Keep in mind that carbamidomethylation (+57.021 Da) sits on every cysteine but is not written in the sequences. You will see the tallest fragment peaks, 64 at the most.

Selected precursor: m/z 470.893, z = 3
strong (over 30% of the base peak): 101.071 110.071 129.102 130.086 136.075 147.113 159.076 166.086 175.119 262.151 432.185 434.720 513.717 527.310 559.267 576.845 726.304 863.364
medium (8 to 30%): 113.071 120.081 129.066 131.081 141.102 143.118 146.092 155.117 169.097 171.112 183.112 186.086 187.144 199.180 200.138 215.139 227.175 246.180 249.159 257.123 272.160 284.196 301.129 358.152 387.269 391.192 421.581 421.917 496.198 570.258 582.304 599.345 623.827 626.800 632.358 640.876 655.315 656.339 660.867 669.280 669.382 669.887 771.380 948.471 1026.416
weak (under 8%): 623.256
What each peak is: y1 at 175.12 | y2 at 262.15 | y3 at 391.19 | y5 at 669.28 | y6 at 726.30 | y7 at 863.36 | y7^2 at 432.19 | y8^2 at 513.72 | y9^2 at 570.26 | y10^2 at 626.80 | y11^2 at 655.32 | b2 at 159.08 | b3 at 272.16 | a2 at 131.08 | int. GLL at 284.20 | int. YHG at 358.15 | imm H at 110.07 | imm Y at 136.08
Likeliest peptide: TGLLYHGYDESR (0.99)
Mods: none
Chemical formula: C62H91N17O21
Theoretical neutral mass: 1409.6575 Da
Bonds covered: 10 of 11
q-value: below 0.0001
Precursor neutral mass: 1409.657 Da
Order not shown by the fragments: Y8-D9

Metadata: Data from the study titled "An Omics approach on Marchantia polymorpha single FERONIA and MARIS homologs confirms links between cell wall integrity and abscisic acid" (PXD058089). The sample comes from Marchantia polymorpha. Sample details: run type: fraction series; material: thallus with rhizoids; pooled conditions: Tak-1, Tak-2, Mpfer-1, Mpmri-1; extract: strong cation exchange fractionation; fraction: SCX fraction 8. The protease used was trypsin. The spectra come from Q Exactive Plus, and fragmentation was by HCD.